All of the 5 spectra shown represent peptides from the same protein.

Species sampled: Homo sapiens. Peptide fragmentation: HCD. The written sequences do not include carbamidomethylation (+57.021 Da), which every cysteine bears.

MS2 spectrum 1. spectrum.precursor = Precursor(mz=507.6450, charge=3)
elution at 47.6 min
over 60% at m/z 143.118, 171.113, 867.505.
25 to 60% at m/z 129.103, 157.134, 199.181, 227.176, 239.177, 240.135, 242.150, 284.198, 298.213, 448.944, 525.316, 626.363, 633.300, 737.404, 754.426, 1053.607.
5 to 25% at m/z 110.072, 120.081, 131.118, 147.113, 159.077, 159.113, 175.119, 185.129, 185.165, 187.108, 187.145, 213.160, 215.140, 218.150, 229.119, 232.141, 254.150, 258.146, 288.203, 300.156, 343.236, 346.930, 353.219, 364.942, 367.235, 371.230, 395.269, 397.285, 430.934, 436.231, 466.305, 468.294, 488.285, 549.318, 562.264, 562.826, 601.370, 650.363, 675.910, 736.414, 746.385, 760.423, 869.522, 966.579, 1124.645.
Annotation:
* 147.113 = y1
* 218.150 = y2
* 468.294 = y4
* 525.316 = y5
* 626.363 = y6
* 754.426 = y7
* 867.505 = y8
* 966.579 = y9
* 1053.607 = y10
* 1124.645 = y11
* 562.826 = y11²⁺
* 675.910 = y13²⁺
* 171.113 = b2
* 284.198 = b3
* 397.285 = b4
* 129.103 = y1-H2O
* 736.414 = y7-H2O
* 143.118 = a2
* 157.134 = int AL-CO
* 159.077 = int AS
* 159.113 = int SV-CO
* 185.129 = int AL
* 185.165 = int VI-CO
* 187.108 = int SV
* 199.181 = int LL-CO
* 213.160 = int VI
* 227.176 = int LL
* 240.135 = int ASV-H2O
* 242.150 = int IQ
* 258.146 = int ASV
* 298.213 = int ALL
* 371.230 = int LASV
* 110.072 = imm(H)
Best candidate: VALLASVIQTGHLAK (very high, 99%)

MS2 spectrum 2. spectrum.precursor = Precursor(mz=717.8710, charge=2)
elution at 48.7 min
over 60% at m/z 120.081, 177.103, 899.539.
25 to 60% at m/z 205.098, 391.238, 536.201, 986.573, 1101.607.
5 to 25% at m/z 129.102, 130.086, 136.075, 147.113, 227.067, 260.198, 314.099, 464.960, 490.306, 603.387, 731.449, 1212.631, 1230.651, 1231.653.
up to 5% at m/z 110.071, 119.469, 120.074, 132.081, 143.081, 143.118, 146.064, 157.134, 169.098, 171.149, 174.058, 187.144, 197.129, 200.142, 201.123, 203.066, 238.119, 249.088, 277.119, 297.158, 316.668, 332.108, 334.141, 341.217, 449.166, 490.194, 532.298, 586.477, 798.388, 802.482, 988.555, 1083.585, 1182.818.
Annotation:
* 147.113 = y1
* 260.198 = y2
* 391.238 = y3
* 490.306 = y4
* 603.387 = y5
* 731.449 = y6
* 802.482 = y7
* 899.539 = y8
* 986.573 = y9
* 1101.607 = y10
* 1230.651 = y11
* 205.098 = b2
* 334.141 = b3
* 449.166 = b4
* 536.201 = b5
* 129.102 = y1-H2O
* 130.086 = y1-NH3
* 1083.585 = y10-H2O
* 1212.631 = y11-H2O
* 177.103 = a2
* 169.098 = int PA
* 203.066 = int DS
* 277.119 = int FE
* 297.158 = int PAQ
* 314.099 = int EDS-H2O
* 332.108 = int EDS
* 341.217 = int QLV
* 120.081 = imm(F)
Best candidate: GFEDSPAQLVMLK (very high, 99%)

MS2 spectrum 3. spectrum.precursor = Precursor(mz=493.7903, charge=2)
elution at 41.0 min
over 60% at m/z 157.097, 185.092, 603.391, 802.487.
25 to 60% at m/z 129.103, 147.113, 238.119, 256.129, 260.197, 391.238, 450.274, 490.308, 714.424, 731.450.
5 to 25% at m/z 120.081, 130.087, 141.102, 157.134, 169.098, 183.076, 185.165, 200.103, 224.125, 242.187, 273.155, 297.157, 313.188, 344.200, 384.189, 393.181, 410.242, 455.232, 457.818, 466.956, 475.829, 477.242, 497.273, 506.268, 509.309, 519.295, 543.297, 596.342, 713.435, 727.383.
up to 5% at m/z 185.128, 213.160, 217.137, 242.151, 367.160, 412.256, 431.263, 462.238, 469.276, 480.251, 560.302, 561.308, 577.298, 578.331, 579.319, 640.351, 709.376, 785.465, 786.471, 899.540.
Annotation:
* 147.113 = y1
* 260.197 = y2
* 391.238 = y3
* 490.308 = y4
* 603.391 = y5
* 731.450 = y6
* 802.487 = y7
* 899.540 = y8
* 450.274 = y8²⁺
* 185.092 = b2
* 256.129 = b3
* 384.189 = b4
* 497.273 = b5
* 596.342 = b6
* 727.383 = b7
* 129.103 = y1-H2O
* 130.087 = y1-NH3
* 242.187 = y2-H2O
* 714.424 = y6-NH3
* 785.465 = y7-NH3
* 238.119 = b3-H2O
* 367.160 = b4-NH3
* 480.251 = b5-NH3
* 578.331 = b6-H2O
* 579.319 = b6-NH3
* 709.376 = b7-H2O
* 157.097 = a2
* 469.276 = a5
* 141.102 = int PA-CO
* 169.098 = int PA
* 185.165 = int LV-CO
* 200.103 = int AQ
* 213.160 = int LV
* 242.151 = int QL
* 297.157 = int PAQ
* 313.188 = int AQL
* 344.200 = int LVM
* 410.242 = int PAQL
* 412.256 = int AQLV
* 509.309 = int PAQLV
* 640.351 = int PAQLVM
* 786.471 = y7-NH3 isotope
Best candidate: SPAQLVMLK (very high, 99%)

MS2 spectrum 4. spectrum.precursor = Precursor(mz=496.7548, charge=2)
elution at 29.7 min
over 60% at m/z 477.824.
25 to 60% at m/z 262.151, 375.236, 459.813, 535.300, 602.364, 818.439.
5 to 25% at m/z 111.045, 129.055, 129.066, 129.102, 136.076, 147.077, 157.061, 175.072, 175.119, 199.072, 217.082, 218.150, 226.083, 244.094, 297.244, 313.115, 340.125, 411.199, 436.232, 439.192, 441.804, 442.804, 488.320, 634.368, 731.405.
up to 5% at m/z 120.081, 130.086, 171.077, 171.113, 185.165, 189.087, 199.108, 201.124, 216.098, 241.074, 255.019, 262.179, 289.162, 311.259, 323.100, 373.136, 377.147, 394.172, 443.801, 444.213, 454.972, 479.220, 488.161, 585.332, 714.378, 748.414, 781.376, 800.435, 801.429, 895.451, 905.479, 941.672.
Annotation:
* 175.119 = y1
* 262.151 = y2
* 375.236 = y3
* 488.320 = y4
* 602.364 = y5
* 731.405 = y6
* 818.439 = y7
* 905.479 = y8
* 175.072 = b2
* 585.332 = y5-NH3
* 714.378 = y6-NH3
* 800.435 = y7-H2O
* 157.061 = b2-H2O
* 244.094 = b3-H2O
* 373.136 = b4-H2O
* 488.161 = b5-NH3
* 147.077 = a2
* 189.087 = int SE-CO
* 199.072 = int SE-H2O
* 201.124 = int LS
* 217.082 = int SE
* 444.213 = int SENL
Best candidate: SSSENLLSR (very high, 99%)

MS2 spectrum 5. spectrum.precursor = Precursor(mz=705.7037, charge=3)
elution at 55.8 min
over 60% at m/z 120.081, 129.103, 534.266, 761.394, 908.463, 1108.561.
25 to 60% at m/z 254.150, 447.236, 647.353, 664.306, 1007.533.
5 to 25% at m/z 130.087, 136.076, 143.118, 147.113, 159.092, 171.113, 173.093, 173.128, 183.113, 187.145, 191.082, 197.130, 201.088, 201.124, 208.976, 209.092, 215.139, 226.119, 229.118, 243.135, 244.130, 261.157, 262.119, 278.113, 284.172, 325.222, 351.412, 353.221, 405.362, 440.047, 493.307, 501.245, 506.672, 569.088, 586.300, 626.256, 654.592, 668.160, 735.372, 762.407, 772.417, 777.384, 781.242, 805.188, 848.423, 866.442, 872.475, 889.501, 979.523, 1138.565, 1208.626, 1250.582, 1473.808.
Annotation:
* 147.113 = y1
* 261.157 = y2
* 447.236 = y3
* 534.266 = y4
* 647.353 = y5
* 761.394 = y6
* 908.463 = y7
* 1007.533 = y8
* 201.088 = b2
* 866.442 = b9
* 979.523 = b10
* 1108.561 = b11
* 129.103 = y1-H2O
* 130.087 = y1-NH3
* 777.384 = b8-H2O
* 848.423 = b9-H2O
* 173.093 = a2
* 244.130 = a3
* 173.128 = int LS-CO
* 183.113 = int LS-H2O
* 201.124 = int LS
* 215.139 = int LE-CO
* 229.118 = int EV
* 243.135 = int LE
* 262.119 = int FN
* 501.245 = int NLSW
* 120.081 = imm(F)
* 159.092 = imm(W)
Best candidate: AEASVHLSALEVFNLSWNK (very high, 99%)

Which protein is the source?
Leucine-rich repeat-containing protein 31 (LRRC31, Q6UY01).

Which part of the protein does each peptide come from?
GFEDSPAQLVMLK (298-310), SPAQLVMLK (302-310), SSSENLLSR (353-361), AEASVHLSALEVFNLSWNK (387-405), VALLASVIQTGHLAK (439-453).

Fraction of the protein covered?
56 out of 552 residues (10%).